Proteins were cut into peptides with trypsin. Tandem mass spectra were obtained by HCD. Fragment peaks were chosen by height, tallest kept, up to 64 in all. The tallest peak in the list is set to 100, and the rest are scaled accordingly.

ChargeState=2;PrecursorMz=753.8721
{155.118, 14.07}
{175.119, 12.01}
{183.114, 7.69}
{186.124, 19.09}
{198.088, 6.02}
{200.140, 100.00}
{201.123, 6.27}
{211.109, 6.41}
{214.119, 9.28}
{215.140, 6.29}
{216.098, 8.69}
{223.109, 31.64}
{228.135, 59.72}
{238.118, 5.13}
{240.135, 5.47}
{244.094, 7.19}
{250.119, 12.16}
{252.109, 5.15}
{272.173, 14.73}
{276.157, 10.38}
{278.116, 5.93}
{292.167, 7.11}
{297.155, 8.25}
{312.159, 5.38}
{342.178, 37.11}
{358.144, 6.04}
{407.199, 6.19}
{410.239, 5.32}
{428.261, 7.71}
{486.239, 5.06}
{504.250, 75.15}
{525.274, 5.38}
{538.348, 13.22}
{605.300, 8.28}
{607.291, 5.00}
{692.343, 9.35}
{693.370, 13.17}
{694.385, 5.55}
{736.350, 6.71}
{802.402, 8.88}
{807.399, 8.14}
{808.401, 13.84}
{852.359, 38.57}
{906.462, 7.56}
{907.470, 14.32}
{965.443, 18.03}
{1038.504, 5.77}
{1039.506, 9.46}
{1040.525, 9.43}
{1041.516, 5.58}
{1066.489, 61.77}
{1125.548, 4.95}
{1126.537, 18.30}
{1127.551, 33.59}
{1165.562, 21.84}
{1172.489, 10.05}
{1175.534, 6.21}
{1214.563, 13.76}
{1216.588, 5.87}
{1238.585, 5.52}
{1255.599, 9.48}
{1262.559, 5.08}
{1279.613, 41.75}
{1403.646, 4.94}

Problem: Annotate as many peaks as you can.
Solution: 200.140 -> a2 | 504.250 -> y4 | 1066.489 -> y9 | 228.135 -> b2 | 1279.613 -> y11 | 852.359 -> y7 | 342.178 -> b3 | 1165.562 -> y10 | 186.124 -> int. NV-CO | 965.443 -> y8 | 1214.563 -> b11-NH3 | 276.157 -> y2 | 214.119 -> int. NV | 605.300 -> y5 | 183.114 -> int. VT-H2O | 211.109 -> b2-NH3 | 215.140 -> int. TI | 201.123 -> int. VT | 407.199 -> y3 | 358.144 -> int. PME | 525.274 -> b5-NH3 | 1262.559 -> y11-NH3 | 486.239 -> y4-H2O

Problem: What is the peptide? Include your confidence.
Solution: NINVTIC[Carbamidomethyl]STPMEK
Confidence: 0.99